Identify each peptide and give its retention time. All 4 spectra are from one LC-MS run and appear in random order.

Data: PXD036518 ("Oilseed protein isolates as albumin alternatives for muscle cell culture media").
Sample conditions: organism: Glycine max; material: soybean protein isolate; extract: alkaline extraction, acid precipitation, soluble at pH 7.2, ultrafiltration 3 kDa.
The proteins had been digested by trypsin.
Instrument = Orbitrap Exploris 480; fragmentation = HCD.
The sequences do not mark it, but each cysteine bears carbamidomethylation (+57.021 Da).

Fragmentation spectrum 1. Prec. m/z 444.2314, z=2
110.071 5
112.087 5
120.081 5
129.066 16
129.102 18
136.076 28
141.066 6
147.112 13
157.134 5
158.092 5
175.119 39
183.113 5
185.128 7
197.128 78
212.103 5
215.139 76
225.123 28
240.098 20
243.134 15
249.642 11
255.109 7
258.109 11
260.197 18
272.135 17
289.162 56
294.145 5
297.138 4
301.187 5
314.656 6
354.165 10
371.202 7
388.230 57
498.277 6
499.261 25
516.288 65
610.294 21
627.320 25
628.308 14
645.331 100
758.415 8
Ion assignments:
- 175.119: y1
- 289.162: y2
- 388.230: y3
- 516.288: y4
- 645.331: y5
- 758.415: y6
- 243.134: b2
- 158.092: y1-NH3
- 272.135: y2-NH3
- 371.202: y3-NH3
- 498.277: y4-H2O
- 499.261: y4-NH3
- 627.320: y5-H2O
- 628.308: y5-NH3
- 314.656: y5-NH3 2+
- 225.123: b2-H2O
- 354.165: b3-H2O
- 215.139: a2
- 240.098: int. EQ-H2O
- 258.109: int. EQ
- 112.087: Imm-R-NH3
ID: ELEQVNR
Confidence: 99%
Eluted at 31.2 min

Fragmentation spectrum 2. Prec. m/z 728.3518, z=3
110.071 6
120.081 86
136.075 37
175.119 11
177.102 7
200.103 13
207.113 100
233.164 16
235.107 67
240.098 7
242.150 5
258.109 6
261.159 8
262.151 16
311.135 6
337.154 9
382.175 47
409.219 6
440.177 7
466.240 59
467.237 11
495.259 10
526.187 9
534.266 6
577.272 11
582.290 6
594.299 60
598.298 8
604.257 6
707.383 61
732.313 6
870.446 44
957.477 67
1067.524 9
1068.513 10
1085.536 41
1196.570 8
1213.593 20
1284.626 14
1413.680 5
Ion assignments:
- 175.119: y1
- 262.151: y2
- 409.219: y3
- 466.240: y4
- 594.299: y5
- 707.383: y6
- 870.446: y7
- 957.477: y8
- 1085.536: y9
- 1213.593: y10
- 1284.626: y11
- 1413.680: y12
- 235.107: b2
- 382.175: b3
- 495.259: b4
- 582.290: b5
- 577.272: y5-NH3
- 1067.524: y9-H2O
- 1068.513: y9-NH3
- 534.266: y9-H2O 2+
- 1196.570: y10-NH3
- 598.298: y10-H2O 2+
- 207.113: a2
- 200.103: int. AQ
- 233.164: int. FL-CO
- 242.150: int. LQ
- 261.159: int. FL
- 120.081: Imm-F
- 136.075: Imm-Y
ID: SFFLSSTEAQQSYLQGFSR
Confidence: 99%
Eluted at 58.7 min

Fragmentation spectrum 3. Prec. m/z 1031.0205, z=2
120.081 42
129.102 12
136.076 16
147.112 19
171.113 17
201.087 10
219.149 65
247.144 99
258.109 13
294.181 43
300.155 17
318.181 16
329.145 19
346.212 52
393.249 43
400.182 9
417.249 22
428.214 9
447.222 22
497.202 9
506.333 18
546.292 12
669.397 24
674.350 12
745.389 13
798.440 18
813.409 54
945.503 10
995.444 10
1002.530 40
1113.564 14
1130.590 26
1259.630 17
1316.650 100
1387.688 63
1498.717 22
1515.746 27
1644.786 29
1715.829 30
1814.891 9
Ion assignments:
- 147.112: y1
- 294.181: y2
- 393.249: y3
- 506.333: y4
- 669.397: y5
- 798.440: y6
- 945.503: y7
- 1002.530: y8
- 1130.590: y9
- 1259.630: y10
- 1316.650: y11
- 1387.688: y12
- 1515.746: y13
- 1644.786: y14
- 1715.829: y15
- 1814.891: y16
- 247.144: b2
- 346.212: b3
- 417.249: b4
- 546.292: b5
- 674.350: b6
- 745.389: b7
- 129.102: y1-H2O
- 1113.564: y9-NH3
- 1498.717: y13-NH3
- 219.149: a2
- 171.113: int. VA
- 201.087: int. AE
- 258.109: int. EQ
- 300.155: int. VAE
- 329.145: int. AEQ
- 400.182: int. AEQA
- 428.214: int. VAEQ
- 497.202: int. GFEY
- 120.081: Imm-F
- 136.076: Imm-Y
ID: FVVAEQAGEQGFEYIVFK
Confidence: 99%
Eluted at 61.1 min

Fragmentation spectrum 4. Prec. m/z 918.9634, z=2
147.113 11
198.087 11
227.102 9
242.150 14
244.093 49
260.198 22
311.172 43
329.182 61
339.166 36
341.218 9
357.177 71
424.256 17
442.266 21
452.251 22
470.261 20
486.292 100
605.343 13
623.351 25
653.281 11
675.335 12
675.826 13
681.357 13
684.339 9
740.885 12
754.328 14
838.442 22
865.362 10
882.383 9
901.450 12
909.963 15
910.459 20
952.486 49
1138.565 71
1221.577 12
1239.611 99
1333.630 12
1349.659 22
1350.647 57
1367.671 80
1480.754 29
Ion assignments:
- 147.113: y1
- 260.198: y2
- 486.292: y4
- 623.351: y5
- 838.442: y7
- 952.486: y8
- 1138.565: y9
- 1239.611: y10
- 1367.671: y11
- 684.339: y11 2+
- 1480.754: y12
- 740.885: y12 2+
- 244.093: b3
- 357.177: b4
- 470.261: b5
- 605.343: y5-H2O
- 1349.659: y11-H2O
- 1350.647: y11-NH3
- 675.335: y11-H2O 2+
- 675.826: y11-NH3 2+
- 339.166: b4-H2O
- 452.251: b5-H2O
- 681.357: b7-H2O
- 1333.630: b12-H2O
- 329.182: a4
- 442.266: a5
- 909.963: precursor-H2O 2+
- 910.459: precursor-NH3 2+
- 227.102: int. PE
- 242.150: int. IQ
- 341.218: int. GGLI
ID: EGGLIQTWNSQHPELK
Confidence: 99%
Eluted at 44.7 min